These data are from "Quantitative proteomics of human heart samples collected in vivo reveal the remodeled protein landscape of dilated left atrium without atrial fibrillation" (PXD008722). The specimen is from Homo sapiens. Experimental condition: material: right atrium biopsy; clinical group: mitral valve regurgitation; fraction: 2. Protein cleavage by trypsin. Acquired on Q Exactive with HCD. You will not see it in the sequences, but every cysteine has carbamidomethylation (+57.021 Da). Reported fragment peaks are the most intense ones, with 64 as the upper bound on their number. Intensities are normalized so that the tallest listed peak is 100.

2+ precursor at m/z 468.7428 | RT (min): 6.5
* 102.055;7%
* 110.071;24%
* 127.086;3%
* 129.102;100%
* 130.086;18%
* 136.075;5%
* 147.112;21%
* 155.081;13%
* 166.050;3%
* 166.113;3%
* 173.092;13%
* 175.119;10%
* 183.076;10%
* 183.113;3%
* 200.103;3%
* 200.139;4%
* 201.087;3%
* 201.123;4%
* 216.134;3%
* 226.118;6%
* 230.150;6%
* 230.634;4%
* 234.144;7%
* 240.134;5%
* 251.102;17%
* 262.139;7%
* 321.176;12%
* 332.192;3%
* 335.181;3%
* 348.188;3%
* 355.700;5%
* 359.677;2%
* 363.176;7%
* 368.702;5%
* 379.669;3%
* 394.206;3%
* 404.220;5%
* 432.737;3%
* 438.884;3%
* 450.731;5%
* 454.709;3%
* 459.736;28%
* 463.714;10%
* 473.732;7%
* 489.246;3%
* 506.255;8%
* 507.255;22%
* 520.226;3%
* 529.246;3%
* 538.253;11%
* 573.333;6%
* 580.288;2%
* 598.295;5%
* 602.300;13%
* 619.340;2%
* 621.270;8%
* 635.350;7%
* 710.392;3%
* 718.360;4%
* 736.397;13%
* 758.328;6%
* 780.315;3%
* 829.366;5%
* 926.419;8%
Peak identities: 147.11 is y(1) +K, 234.14 is y(2) +S, 321.18 is y(3) +S, 507.26 is y(4) +W, 635.35 is y(5) +K, 736.40 is y(6) +T, 368.70 is y(6)(2+), 404.22 is y(7)(2+) +A, 201.09 is b(2) +EA, 129.10 is y(1)-18, 130.09 is y(1)-17, 216.13 is y(2)-18, 489.25 is y(4)-18, 183.08 is b(2)-18, 598.30 is b(5)-18, 102.06 is a(1), 173.09 is a(2), 459.74 is parent-18(2+)
Shortlist:
* EATKWSSK, near certain
Chemical formula: C41H65N11O14
Theoretical neutral mass: 935.4712 Da
Error: -0.2 ppm
Cleavages seen: 7 of 7
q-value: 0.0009
Measured neutral mass: 935.471 Da